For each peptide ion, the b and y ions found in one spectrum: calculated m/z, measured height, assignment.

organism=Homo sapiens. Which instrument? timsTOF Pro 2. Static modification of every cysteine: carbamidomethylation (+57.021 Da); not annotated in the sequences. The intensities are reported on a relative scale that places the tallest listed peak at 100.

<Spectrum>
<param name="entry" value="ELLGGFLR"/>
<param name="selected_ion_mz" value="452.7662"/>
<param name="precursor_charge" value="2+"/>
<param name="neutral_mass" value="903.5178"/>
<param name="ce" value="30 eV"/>
<Mz>243.134 435.271 492.293 549.314 662.398 775.482</Mz>
<I>100 34 38 34 64 35</I>
<annotation>"b2+" "y3+" "y4+" "y5+" "y6+" "y7+"</annotation>
</Spectrum>

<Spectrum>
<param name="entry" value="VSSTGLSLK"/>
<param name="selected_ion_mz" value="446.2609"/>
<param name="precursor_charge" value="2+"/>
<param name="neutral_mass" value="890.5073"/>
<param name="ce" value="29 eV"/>
<Mz>347.229 460.313 517.334 618.382 705.414 745.409 792.446</Mz>
<I>29 35 46 32 59 22 100</I>
<annotation>"y3+" "y4+" "y5+" "y6+" "y7+" "b8+" "y8+"</annotation>
</Spectrum>

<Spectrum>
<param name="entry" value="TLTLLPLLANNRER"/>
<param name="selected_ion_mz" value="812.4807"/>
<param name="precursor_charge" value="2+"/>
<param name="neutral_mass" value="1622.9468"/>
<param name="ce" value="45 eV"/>
<Mz>316.187 429.271 542.355 688.349 872.470 985.554 1082.607 1195.691</Mz>
<I>100 97 62 65 42 53 90 78</I>
<annotation>"b3+" "b4+" "b5+" "y5+" "y7+" "y8+" "y9+" "y10+"</annotation>
</Spectrum>

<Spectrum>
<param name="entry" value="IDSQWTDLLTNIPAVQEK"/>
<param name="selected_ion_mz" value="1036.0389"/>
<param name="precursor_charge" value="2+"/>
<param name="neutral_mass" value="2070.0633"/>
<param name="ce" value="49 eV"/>
<Mz>404.214 444.209 503.282 574.320 630.288 671.372 731.336 784.456 846.363 898.499 959.447 999.547 1072.531 1112.631 1173.579 1225.715 1287.622 1400.706 1441.790 1497.758</Mz>
<I>55 42 53 55 29 100 64 34 87 23 51 29 21 53 32 17 47 30 35 8</I>
<annotation>"y3+" "b4+" "y4+" "y5+" "b5+" "y6+" "b6+" "y7+" "b7+" "y8+" "b8+" "y9+" "b9+" "y10+" "b10+" "y11+" "b11+" "b12+" "y13+" "b13+"</annotation>
</Spectrum>

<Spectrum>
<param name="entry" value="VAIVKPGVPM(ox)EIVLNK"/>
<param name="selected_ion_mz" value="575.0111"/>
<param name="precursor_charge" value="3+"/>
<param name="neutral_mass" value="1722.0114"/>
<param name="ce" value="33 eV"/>
<Mz>261.156 284.197 374.240 383.265 473.308 480.265 586.392 606.836 608.413 665.434 670.884 715.435 720.418 764.503 776.960 812.479 862.470 959.523 1008.591 1115.613 1212.666 1250.718</Mz>
<I>76 61 49 41 34 100 40 53 20 66 39 43 82 73 83 71 34 35 34 43 51 51</I>
<annotation>"y2+" "b3+" "y3+" "b4+" "y4+" "y8++" "y5+" "y11++" "b6+" "b7+" "y12++" "y6+" "y13++" "b8+" "y14++" "y15++" "y7+" "y8+" "b10+" "y10+" "y11+" "b12+"</annotation>
</Spectrum>

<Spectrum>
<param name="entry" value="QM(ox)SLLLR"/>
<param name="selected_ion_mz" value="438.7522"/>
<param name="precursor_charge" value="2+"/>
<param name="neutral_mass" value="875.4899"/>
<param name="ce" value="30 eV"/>
<Mz>276.101 288.203 363.133 401.287 476.217 514.371 589.301 601.403 702.385 748.439</Mz>
<I>6 10 4 47 6 55 6 100 3 7</I>
<annotation>"b2+" "y2+" "b3+" "y3+" "b4+" "y4+" "b5+" "y5+" "b6+" "y6+"</annotation>
</Spectrum>

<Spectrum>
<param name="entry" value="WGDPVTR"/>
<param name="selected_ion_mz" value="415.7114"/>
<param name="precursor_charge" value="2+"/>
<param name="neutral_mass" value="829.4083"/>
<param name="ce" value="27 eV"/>
<Mz>244.108 276.167 359.135 375.235 472.288 555.256 587.315 644.336</Mz>
<I>5 8 4 7 100 2 12 80</I>
<annotation>"b2+" "y2+" "b3+" "y3+" "y4+" "b5+" "y5+" "y6+"</annotation>
</Spectrum>

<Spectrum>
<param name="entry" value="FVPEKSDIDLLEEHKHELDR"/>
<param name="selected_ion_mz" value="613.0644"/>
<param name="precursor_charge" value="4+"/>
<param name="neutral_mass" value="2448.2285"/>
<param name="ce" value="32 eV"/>
<Mz>247.144 335.169 399.217 403.230 467.746 532.268 532.273 596.789 629.340 653.331 669.331 709.873 767.386 797.426 803.393 823.928 881.442 924.958 934.485 989.005 1031.504 1053.527 1063.528 1144.589 1151.587 1305.655</Mz>
<I>52 62 80 98 57 41 70 69 41 69 58 100 88 46 72 99 59 67 61 53 45 50 32 24 32 20</I>
<annotation>"b2+" "y5++" "y6++" "y3+" "y7++" "y8++" "y4+" "y9++" "b11++" "y10++" "y5+" "y11++" "y12++" "y6+" "b7+" "y13++" "y14++" "y15++" "y7+" "y16++" "b9+" "y17++" "y8+" "b10+" "y19++" "y10+"</annotation>
</Spectrum>

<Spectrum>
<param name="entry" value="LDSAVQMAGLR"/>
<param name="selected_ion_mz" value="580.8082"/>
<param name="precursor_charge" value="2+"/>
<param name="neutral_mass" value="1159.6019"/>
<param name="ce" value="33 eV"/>
<Mz>229.118 316.150 416.262 486.256 547.302 675.361 774.429 845.466 932.498 1047.525</Mz>
<I>57 84 72 42 53 50 100 29 66 34</I>
<annotation>"b2+" "b3+" "y4+" "b5+" "y5+" "y6+" "y7+" "y8+" "y9+" "y10+"</annotation>
</Spectrum>

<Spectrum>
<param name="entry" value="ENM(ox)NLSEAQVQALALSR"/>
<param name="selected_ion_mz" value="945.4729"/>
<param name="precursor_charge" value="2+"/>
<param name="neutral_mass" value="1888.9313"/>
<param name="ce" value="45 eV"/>
<Mz>375.235 446.272 559.356 618.255 630.393 705.287 758.452 834.330 857.520 985.579 1056.616 1185.659 1272.691 1331.590 1444.674</Mz>
<I>100 50 61 40 45 50 43 81 48 52 83 23 46 47 32</I>
<annotation>"y3+" "y4+" "y5+" "b5+" "y6+" "b6+" "y7+" "b7+" "y8+" "y9+" "y10+" "y11+" "y12+" "b12+" "b13+"</annotation>
</Spectrum>

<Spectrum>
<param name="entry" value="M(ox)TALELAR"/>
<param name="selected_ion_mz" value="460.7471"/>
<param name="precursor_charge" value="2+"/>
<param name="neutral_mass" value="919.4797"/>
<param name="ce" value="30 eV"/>
<Mz>249.090 359.240 488.283 601.367 672.404 773.452</Mz>
<I>67 41 91 44 33 100</I>
<annotation>"b2+" "y3+" "y4+" "y5+" "y6+" "y7+"</annotation>
</Spectrum>